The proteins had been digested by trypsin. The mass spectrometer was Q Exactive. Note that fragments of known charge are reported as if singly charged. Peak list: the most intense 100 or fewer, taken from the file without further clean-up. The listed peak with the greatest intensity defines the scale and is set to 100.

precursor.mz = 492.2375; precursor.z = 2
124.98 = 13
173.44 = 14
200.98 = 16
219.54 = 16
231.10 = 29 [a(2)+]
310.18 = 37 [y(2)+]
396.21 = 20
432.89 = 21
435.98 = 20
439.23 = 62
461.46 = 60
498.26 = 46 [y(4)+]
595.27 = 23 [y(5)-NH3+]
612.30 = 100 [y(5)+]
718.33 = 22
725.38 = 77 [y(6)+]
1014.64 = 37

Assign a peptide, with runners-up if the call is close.
EEINSTYK
Probability: 99%
Competing matches: none close

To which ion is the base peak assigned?
m/z 612.30: y(5)+, the last 5 residues (NSTYK), charge 1+.

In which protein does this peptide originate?
Sucrose-phosphate synthase 1 (SPS1, Q94BT0), residues 358 to 365.